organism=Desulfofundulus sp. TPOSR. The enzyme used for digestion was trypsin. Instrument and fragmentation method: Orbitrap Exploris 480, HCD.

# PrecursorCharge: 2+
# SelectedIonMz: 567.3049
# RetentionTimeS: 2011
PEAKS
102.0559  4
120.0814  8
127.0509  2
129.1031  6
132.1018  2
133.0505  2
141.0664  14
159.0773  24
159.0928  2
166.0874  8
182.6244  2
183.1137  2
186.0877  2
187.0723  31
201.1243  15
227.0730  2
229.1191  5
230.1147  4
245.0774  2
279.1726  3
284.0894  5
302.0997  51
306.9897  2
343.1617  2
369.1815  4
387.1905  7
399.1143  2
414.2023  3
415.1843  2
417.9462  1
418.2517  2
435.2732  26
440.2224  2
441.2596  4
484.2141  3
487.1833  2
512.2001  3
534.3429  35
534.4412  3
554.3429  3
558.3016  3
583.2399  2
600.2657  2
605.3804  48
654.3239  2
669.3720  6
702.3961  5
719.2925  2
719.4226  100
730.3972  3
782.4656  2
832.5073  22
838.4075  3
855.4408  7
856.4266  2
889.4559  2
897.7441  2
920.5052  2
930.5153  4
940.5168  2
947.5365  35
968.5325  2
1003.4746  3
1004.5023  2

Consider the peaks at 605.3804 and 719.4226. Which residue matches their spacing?
Delta = 114.0422; match: asparagine (N) (residue mass 114.0429).

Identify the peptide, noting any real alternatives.
GEDLNAVRLF - 99%

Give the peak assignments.
immonium E = 102.0559, immonium F = 120.0814, a(2) = 159.0773, y(1) = 166.0874, NA internal = 186.0877, b(2) = 187.0723, DL-CO internal = 201.1243, DL internal = 229.1191, ED internal = 245.0774, y(2) = 279.1726, b(3)-H2O = 284.0894, b(3) = 302.0997, DLN internal = 343.1617, a(4) = 387.1905, DLNA internal = 414.2023, b(4) = 415.1843, y(3)-NH3 = 418.2517, y(3) = 435.2732, NAVR internal = 441.2596, b(5)-NH3 = 512.2001, y(4) = 534.3429, prec-H2O++ = 558.3016, b(6)-NH3 = 583.2399, b(6) = 600.2657, y(5) = 605.3804, y(6)-NH3 = 702.3961, y(6) = 719.4226, y(7) = 832.5073, b(8)-NH3 = 838.4075, b(8) = 855.4408, y(8)-NH3 = 930.5153, y(8) = 947.5365

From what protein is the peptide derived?
Bifunctional NAD(P)H-hydrate repair enzyme (nnrD, A0A6N7IUU8, Desulfofundulus thermobenzoicus), residues 113 to 122 (not unique: other genes encoding it, 1).

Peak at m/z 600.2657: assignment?
The ion observed at m/z 600.2657 is b(6). It represents the first 6 residues (GEDLNA), charge 1+.

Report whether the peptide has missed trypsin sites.
n = 1; after R8.